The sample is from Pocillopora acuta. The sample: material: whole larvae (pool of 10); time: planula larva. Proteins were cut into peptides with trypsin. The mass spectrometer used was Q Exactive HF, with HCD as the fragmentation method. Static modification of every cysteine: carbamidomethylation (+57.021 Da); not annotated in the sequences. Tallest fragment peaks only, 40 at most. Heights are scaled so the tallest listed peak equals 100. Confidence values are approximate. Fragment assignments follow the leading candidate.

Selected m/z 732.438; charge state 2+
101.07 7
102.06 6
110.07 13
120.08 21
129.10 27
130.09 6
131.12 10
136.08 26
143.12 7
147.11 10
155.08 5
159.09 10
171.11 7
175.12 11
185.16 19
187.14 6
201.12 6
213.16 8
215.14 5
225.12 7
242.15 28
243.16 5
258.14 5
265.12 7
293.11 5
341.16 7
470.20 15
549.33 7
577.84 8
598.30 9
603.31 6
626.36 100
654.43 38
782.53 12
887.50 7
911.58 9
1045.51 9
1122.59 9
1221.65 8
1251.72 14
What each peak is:
| m/z | ion |
|---|---|
| 102.06 | Imm-E |
| 143.12 | int IG-CO |
| 155.08 | int PG |
| 159.09 | Imm-W |
| 171.11 | int IG |
| 175.12 | y1 |
| 185.16 | a2 |
| 213.16 | b2 |
| 258.14 | int EK |
| 341.16 | int PGW |
| 470.20 | int PGWE |
| 549.33 | y9(2+) |
| 577.84 | y10(2+) |
| 598.30 | int PGWEK |
| 626.36 | y11(2+) |
| 654.43 | y6 |
| 782.53 | y7 |
| 911.58 | y8 |
| 1251.72 | y11 |
Matches: {"LVPGWEKPIVIGR": "99%"}
Modifications: none; Formula: C70H114N18O16; Matched intensity: 57%; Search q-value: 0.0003